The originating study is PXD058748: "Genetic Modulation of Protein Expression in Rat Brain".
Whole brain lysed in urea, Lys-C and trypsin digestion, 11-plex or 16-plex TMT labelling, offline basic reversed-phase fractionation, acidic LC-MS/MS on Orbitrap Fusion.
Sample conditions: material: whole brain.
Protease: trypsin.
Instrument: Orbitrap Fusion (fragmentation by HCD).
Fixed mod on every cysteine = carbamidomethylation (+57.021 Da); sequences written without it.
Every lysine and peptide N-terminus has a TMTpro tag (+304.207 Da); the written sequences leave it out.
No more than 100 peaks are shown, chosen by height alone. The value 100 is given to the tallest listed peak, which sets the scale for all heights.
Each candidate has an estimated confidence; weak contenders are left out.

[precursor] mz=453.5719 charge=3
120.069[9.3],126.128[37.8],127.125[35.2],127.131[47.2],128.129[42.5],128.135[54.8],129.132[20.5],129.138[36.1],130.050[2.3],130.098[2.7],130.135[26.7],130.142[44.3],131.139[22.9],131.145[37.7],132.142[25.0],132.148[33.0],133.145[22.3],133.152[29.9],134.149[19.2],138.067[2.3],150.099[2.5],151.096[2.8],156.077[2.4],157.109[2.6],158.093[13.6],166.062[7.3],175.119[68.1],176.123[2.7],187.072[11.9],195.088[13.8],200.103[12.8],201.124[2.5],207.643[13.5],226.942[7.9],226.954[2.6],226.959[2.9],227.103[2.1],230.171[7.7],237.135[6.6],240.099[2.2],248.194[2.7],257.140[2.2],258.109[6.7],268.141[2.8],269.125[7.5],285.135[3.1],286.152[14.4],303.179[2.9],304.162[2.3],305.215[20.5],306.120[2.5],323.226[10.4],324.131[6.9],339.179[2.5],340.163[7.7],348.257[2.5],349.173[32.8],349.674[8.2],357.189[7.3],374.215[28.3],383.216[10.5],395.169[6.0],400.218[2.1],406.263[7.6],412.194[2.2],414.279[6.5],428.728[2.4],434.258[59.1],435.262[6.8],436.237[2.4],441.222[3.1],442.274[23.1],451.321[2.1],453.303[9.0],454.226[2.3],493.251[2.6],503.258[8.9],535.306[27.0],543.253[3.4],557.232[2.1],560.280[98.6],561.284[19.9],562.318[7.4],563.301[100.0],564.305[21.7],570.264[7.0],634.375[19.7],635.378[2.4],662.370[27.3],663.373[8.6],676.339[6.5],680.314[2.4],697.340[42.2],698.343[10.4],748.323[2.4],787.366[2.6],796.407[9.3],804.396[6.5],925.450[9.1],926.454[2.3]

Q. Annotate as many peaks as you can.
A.
175.119 y1 +R
303.179 y2 +Q
374.215 y3 +A
503.258 y4 +E
560.280 y5 +G
697.340 y6 +H
349.173 y6(2+)
796.407 y7 +V
925.450 y8 +E
434.258 b1 +E
563.301 b2 +E
662.370 b3 +V
400.218 b4(2+) +H
428.728 b5(2+) +G
493.251 b6(2+) +E
157.109 y1-H2O
158.093 y1-NH3
286.152 y2-NH3
357.189 y3-NH3
543.253 y5-NH3
680.314 y6-NH3
406.263 a1
535.306 a2
634.375 a3
187.072 internal-GE
195.088 internal-HG
200.103 internal-AQ
237.135 internal-VH
240.099 internal-GEA-H2O
258.109 internal-GEA
306.120 internal-HGE-H2O
324.131 internal-HGE
395.169 internal-HGEA
305.215 cleaved tag
126.128 reporter ion
127.125 reporter ion
127.131 reporter ion
128.129 reporter ion
128.135 reporter ion
129.132 reporter ion
129.138 reporter ion
130.135 reporter ion
130.142 reporter ion
131.139 reporter ion
131.145 reporter ion
132.142 reporter ion
132.148 reporter ion
133.145 reporter ion
133.152 reporter ion
134.149 reporter ion
176.123 y1+i
349.674 y6(2+)+i
435.262 b1+i
561.284 y5+i
564.305 b2+i
635.378 a3+i
663.373 b3+i
698.343 y6+i
926.454 y8+i

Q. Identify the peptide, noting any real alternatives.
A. EEVHGEAQR
P(correct): 99%

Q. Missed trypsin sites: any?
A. There are none.

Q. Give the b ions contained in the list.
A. b1, b2, b3, b4, b5 and b6.

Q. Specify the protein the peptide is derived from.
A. Ecm29 proteasome adaptor and scaffold (Ecpas, A0A8I6A123), residues 567 to 575; number of other genes with the same peptide: 1.

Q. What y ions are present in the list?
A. y1, y2, y3, y4, y5, y6, y7 and y8.